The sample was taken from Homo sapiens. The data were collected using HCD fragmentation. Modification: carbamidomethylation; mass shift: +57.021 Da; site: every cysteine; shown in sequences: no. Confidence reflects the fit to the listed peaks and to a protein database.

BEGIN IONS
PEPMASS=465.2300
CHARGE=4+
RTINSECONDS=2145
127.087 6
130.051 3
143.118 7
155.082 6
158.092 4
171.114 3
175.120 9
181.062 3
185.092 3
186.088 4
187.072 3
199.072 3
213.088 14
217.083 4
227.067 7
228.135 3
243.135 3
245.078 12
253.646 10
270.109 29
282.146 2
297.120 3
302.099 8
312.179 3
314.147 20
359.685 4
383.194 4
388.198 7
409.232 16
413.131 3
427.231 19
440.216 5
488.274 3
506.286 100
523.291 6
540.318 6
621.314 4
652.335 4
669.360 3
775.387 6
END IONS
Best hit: NAQLLEDEGLGPDPPHR
Probability correct: 90%
Modified residues: none
Elemental formula: C79H124N24O28
Backbone bonds with an ion: 12 of 16
Protein match: Disabled homolog 2-interacting protein (DAB2IP, Q5VWQ8)
Residues: 1010-1026
Residues the ladder does not order: N1-A2, D7-L10
Fragment annotation: 175.12: y1, 312.18: y2, 409.23: y3, 506.29: y4, 253.65: y4^2+, 621.31: y5, 359.69: y6^2+, 775.39: y7, 388.20: y7^2+, 186.09: b2, 314.15: b3, 427.23: b4, 540.32: b5, 669.36: b6, 488.27: y4-H2O, 297.12: b3-NH3, 523.29: b5-NH3, 652.34: b6-NH3, 158.09: a2, 127.09: int(GP-CO), 143.12: int(GL-CO), 155.08: int(GP), 171.11: int(GL), 185.09: int(PD-CO), 187.07: int(EG), 213.09: int(PD), 217.08: int(ED-CO), 227.07: int(ED-H2O), 228.14: int(GLG), 243.14: int(LE), 245.08: int(ED), 270.11: int(GPD), 302.10: int(DEG), 383.19: int(LGPD)